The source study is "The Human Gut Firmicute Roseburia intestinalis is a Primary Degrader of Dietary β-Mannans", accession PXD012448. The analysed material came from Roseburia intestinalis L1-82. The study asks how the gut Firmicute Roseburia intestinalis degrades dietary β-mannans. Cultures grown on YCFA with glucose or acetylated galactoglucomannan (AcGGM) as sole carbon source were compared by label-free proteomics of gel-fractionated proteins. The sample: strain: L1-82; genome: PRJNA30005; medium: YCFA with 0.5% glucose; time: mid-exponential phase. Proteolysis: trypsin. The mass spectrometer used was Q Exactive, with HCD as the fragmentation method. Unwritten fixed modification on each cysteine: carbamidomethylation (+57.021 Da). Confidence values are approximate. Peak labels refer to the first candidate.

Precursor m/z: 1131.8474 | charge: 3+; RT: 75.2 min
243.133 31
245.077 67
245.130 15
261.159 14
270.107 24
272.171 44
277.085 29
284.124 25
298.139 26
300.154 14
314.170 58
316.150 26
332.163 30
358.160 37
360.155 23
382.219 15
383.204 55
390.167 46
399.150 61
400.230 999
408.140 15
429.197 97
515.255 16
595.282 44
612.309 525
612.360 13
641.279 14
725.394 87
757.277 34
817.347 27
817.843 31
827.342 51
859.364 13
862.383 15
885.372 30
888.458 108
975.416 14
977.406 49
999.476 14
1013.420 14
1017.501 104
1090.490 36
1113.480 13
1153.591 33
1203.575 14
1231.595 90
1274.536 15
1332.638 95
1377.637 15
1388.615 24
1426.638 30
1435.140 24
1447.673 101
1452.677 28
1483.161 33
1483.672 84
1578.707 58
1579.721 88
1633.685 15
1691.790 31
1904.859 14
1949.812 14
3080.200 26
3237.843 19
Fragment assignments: {"y_3+ +PQR": 400.230, "y_4+ +D": 515.255, "y_5+ +P": 612.309, "y_6+ +I": 725.394, "y_7+ +Y": 888.458, "y_8+ +E": 1017.501, "y_10+ +VD": 1231.595, "y_11+ +T": 1332.638, "y_12+ +D": 1447.673, "y_13+ +M": 1578.707, "y_14+ +L": 1691.790, "y_25++": 1483.161, "b_3+ +ALE": 314.170, "b_4+ +D": 429.197, "b_6+ +PN(deam)": 641.279, "b_8+ +GE": 827.342, "b_9+ +W": 1013.420, "b_13+": 1426.638, "y_3-H2O+": 382.219, "y_3-NH3+": 383.204, "y_5-NH3+": 595.282, "LE internal": 243.133, "ED internal": 245.077, "LM internal": 245.130, "PN(deam)G internal": 270.107, "M(ox)E internal": 277.085, "DTV-H2O internal": 298.139, "DTV internal": 316.150, "LED internal": 358.160, "LMD internal": 360.155, "IM(ox)E internal": 390.167, "PN(deam)GE internal": 399.150, "DEY internal": 408.140, "y_25++ M+1": 1483.672, "y_13+ M+1": 1579.721}
What it could be: {"ALEDPN(deam)GEWGDKIM(ox)ELMDTVDEYIPDPQR": "95%"}
Calculated monoisotopic mass: 3392.5065 Da | Mass error: +4.1 ppm | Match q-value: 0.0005 | Protein match: Elongation factor Tu (tuf, C7GG86) | Location: 177-205 | Species: Roseburia intestinalis | Observed mass: 3392.520 Da | Order taken from the database: A1-E3, P5-N6, G7-E8, G10-I13, M14-E15, V20-D21, P27-R29